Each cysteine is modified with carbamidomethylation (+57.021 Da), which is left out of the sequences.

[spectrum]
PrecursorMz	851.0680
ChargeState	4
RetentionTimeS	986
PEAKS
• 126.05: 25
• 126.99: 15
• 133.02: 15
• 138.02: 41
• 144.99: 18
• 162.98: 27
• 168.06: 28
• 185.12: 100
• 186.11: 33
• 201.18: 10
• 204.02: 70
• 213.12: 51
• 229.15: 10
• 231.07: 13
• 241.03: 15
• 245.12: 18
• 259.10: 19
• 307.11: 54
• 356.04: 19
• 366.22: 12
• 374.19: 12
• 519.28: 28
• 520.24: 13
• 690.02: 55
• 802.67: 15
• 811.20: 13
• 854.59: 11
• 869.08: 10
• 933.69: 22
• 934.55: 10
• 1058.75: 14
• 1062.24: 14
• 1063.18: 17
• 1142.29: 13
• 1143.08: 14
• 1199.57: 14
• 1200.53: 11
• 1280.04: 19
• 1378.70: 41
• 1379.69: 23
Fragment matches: [(307.11, "y2"), (519.28, "y4"), (811.20, "y12++"), (869.08, "y13++"), (1062.24, "y17++"), (1142.29, "y18++"), (1199.57, "y19++"), (213.12, "b2"), (185.12, "a2"), (933.69, "y14++ or y22-H2O+++"), (520.24, "y4 13C")]
Best hit: IVEEDEECDCGSIEDCKNDHCCQPDCK [fairly confident, 90%]
PTMs: only the fixed ones; Formula: C129H201N39O57S6; Mass error: +2.2 ppm; Share of listed intensity explained: 34%; Protein match: ADAM metallopeptidase domain 30 (ADAM30, A0A8D1Z248); Taxon: Sus scrofa; Measured neutral mass: 3400.243 Da; Residues whose order the peaks leave open: I1-V2, E3-C8, G11-E14, C16-Q23, P24-D25, C26-K27

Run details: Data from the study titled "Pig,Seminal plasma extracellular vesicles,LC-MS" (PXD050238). Biological source: Sus scrofa domesticus. Recorded for this sample: strain: Yorkshire; material: seminal plasma extracellular vesicles; extract: ultracentrifugation-isolated vesicles, urea lysis, FASP trypsin digest. The digesting enzyme was trypsin. Instrument: Orbitrap Fusion; fragmentation: HCD. Low-resolution MS/MS; allow 0.5 m/z on fragment masses.